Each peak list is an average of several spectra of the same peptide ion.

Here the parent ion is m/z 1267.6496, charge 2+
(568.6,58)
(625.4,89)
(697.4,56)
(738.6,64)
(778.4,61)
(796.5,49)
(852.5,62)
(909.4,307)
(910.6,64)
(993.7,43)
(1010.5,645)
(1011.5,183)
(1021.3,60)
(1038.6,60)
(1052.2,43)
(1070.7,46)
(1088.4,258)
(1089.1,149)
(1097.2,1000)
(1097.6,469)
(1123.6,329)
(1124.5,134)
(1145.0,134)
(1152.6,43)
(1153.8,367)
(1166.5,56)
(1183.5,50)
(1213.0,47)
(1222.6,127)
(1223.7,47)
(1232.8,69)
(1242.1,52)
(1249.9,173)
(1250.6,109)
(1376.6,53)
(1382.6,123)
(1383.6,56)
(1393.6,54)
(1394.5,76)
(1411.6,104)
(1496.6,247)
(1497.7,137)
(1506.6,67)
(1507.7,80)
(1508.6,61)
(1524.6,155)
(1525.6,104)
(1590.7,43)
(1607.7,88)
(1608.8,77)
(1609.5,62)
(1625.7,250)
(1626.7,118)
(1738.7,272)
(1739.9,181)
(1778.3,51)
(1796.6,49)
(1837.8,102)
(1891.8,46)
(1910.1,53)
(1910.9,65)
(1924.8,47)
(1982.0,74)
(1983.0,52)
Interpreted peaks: 625.4 y5; 852.5 y7; 1010.5 y9; 1123.6 y10; 1222.6 y11; 1382.6 y12; 1496.6 y13; 1738.7 y15; 1837.8 y16; 1924.8 y17; 1982.0 y18; 1097.2 y20^2+; 1153.8 y21^2+; 697.4 b7; 796.5 b8; 1038.6 b10; 1152.6 b11; 1411.6 b13; 1524.6 b14; 778.4 b8-18; 1021.3 b10-17; 1393.6 b13-18; 1394.5 b13-17; 1506.6 b14-18; 1507.7 b14-17; 1891.8 b18-18; 909.4 y8 or b9; 1145.0 y21-18^2+ or y21-17^2+; 1607.7 b15-18 or y14-18; 1625.7 y14 or b15; 1011.5 y9 13C; 1124.5 y10 13C; 1223.7 y11 13C; 1497.7 y13 13C; 1508.6 b14-17 13C; 1525.6 b14 13C; 1983.0 y18 13C
Peptide: IDIPNGSVLENC(+57.02)VITGNLNILEH
Match probability: 99%
Formula: C109H180N30O37S | Theoretical neutral mass: 2533.2846 Da | Share of listed intensity explained: 70% | Cleavages seen: 13 of 22 | Protein: Probable UTP--glucose-1-phosphate uridylyltransferase (fyu1, P78811)

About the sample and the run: The sample material stems from Schizosaccharomyces pombe. The fragments were produced by CID. MS2 resolution: low (0.5 m/z tolerance).